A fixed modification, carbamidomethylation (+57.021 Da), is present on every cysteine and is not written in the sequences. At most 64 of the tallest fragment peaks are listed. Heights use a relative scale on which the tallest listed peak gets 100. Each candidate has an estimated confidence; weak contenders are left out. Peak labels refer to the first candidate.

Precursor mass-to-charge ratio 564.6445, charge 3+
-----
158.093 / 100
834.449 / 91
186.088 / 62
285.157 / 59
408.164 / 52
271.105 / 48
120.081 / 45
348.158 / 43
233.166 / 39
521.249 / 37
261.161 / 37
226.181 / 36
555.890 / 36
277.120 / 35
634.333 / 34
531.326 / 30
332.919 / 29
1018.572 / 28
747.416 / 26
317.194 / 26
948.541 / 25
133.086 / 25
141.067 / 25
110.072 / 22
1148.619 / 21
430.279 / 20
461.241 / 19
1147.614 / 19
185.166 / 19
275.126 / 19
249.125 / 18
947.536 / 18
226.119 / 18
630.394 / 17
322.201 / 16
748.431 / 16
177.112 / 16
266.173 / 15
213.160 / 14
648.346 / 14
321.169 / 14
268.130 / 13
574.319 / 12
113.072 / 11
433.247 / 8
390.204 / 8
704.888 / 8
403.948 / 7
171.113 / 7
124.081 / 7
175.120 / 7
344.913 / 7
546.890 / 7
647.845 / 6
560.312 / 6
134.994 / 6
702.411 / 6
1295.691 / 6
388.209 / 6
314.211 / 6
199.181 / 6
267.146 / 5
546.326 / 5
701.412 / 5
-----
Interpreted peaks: 158.093 (a2), 834.449 (y7), 186.088 (b2), 285.157 (b3), 408.164 (y3), 271.105 (y2), 120.081 (Imm-F), 348.158 (FEA internal), 233.166 (LF-CO internal), 521.249 (y4), 261.161 (LF internal), 277.120 (FE internal), 634.333 (y5), 1018.572 (y9), 747.416 (y6), 110.072 (Imm-H), 1148.619 (y10 13C), 461.241 (LFEA internal), 1147.614 (y10), 185.166 (VL-CO internal), 275.126 (HH internal), 249.125 (FE-CO internal), 947.536 (y8), 213.160 (VL internal), 268.130 (b3-NH3), 390.204 (LFE internal), 171.113 (AV internal), 647.845 (y11^2), 702.411 (b13-H2O^2), 388.209 (IHH internal), 314.211 (ISL internal), 267.146 (b3-H2O)
Interpretation: NAVLFEAISLIIHHD
Estimated probability: 0.99
Mods: none
Molecular formula: C78H122N20O22
Calculated monoisotopic mass: 1690.9043 Da
Error: +4.4 ppm
Neutral mass: 1690.912 Da
Residues whose order the peaks leave open: N1-A2, H14-D15

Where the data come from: Sample from Homo sapiens. The method of fragmentation was HCD.